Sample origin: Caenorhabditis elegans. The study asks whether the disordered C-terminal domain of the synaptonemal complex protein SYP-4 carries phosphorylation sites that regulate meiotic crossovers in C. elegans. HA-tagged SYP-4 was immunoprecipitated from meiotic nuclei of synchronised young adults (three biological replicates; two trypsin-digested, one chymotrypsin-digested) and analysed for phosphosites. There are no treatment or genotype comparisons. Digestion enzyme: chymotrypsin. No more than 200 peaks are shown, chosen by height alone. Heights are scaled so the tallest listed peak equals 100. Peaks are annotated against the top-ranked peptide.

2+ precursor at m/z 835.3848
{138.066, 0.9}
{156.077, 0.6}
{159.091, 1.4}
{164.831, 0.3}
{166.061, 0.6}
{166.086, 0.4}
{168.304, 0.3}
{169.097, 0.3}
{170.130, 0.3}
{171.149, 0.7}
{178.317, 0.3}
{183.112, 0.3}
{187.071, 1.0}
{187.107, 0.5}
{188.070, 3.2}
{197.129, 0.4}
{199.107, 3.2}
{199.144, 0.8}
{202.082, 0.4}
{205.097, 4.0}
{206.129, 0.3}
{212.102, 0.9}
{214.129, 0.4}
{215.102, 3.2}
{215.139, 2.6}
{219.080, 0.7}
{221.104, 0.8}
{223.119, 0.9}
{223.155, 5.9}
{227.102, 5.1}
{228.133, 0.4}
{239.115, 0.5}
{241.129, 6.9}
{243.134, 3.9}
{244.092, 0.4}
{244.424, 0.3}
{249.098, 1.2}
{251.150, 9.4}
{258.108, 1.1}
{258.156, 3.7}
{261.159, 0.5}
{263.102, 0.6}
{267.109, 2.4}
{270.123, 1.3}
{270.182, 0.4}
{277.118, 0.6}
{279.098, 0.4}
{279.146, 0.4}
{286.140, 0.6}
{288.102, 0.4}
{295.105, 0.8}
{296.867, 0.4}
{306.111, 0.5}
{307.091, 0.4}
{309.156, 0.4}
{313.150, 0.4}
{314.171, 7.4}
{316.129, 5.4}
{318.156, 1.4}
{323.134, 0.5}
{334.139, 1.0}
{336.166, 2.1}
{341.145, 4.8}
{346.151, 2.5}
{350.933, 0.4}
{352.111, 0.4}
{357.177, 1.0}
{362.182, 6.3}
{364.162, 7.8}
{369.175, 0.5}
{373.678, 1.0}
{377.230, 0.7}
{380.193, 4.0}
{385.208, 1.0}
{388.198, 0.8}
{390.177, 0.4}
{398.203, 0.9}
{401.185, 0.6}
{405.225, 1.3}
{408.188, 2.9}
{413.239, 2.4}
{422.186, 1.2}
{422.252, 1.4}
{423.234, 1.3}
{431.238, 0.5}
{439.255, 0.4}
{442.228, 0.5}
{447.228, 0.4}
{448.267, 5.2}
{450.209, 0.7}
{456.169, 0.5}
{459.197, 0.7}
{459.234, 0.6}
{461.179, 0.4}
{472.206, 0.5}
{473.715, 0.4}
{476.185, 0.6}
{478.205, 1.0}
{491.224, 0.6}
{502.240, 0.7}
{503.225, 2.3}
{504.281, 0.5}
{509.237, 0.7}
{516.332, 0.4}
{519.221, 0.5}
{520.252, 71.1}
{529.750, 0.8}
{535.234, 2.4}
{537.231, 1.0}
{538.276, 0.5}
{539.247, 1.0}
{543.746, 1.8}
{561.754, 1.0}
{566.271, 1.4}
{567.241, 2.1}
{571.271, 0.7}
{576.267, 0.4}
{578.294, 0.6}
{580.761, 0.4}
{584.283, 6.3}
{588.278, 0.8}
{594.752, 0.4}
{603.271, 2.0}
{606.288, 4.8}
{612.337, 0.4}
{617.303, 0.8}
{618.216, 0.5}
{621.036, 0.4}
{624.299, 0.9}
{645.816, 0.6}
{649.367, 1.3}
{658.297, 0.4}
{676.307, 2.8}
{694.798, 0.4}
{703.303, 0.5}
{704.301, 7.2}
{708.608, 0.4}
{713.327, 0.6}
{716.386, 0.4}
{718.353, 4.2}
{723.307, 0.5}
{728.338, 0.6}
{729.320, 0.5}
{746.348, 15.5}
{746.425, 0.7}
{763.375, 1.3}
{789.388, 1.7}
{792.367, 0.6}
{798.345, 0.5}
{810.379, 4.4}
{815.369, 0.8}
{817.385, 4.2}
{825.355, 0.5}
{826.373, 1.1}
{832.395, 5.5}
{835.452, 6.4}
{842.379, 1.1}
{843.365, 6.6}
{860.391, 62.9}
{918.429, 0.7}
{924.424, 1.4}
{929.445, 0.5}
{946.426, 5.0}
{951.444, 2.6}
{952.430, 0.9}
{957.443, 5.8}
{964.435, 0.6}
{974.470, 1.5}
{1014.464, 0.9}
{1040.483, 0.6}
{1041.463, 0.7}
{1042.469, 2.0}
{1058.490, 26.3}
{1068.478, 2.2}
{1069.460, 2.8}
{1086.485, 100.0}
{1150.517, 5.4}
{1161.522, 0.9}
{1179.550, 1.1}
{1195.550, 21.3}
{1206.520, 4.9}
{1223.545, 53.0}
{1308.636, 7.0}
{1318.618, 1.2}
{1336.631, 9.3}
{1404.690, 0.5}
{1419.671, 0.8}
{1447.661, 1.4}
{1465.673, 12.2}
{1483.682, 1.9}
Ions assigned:
159.09: W immonium
199.11: internal-PE-CO
205.10: y1
212.10: internal-NP
215.14: internal-LE-CO
223.16: internal-HL-CO
227.10: internal-PE
239.12: internal-EH-CO
241.13: b2-NH3
243.13: internal-LE
244.09: internal-EN
249.10: internal-EH-H2O
251.15: internal-HL
258.16: b2
263.10: internal-FD
267.11: internal-EH
316.13: y2-H2O
323.13: internal-PEN-H2O
334.14: y2
341.15: internal-PEN
346.15: internal-PEH-H2O
362.18: internal-EHL-H2O
364.16: internal-PEH
373.68: b6++
377.23: a3
380.19: internal-EHL
388.20: b3-NH3
405.23: b3
422.19: b7-NH3++
447.23: y3
478.21: internal-NPEH
502.24: b4-H2O
503.23: b4-NH3
509.24: internal-EHLE
520.25: b4
535.23: b9-NH3++
543.75: b9++
566.27: y4-H2O
567.24: internal-PENPE
584.28: y4
603.27: b10-H2O++
606.29: internal-PEHLE
617.30: b5
704.30: internal-PENPEH
713.33: y5
718.35: a6
728.34: b6-H2O
729.32: b6-NH3
746.35: b6
792.37: y6-H2O
810.38: y6
826.37: p-H2O++
832.40: a7
842.38: b7-H2O
843.37: b7-NH3
860.39: b7
924.42: y7
929.45: a8
957.44: b8
1058.49: a9
1068.48: b9-H2O
1069.46: b9-NH3
1086.49: b9
1150.52: y9
1195.55: a10
1206.52: b10-NH3
1223.55: b10
1308.64: a11
1318.62: b11-H2O
1336.63: b11
1447.66: b12-H2O
1465.67: b12
Best match: TRFDPENPEHLEW
Confidence: very strong
Other candidates: none
Modified residues: none
Elemental formula: C75H104N20O24
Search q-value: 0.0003
From protein: NUC153 domain-containing protein (CELE_K07F5.14, Q21298)
Position in protein: 192-204
Species: Caenorhabditis elegans
Order not shown by the fragments: T1-R2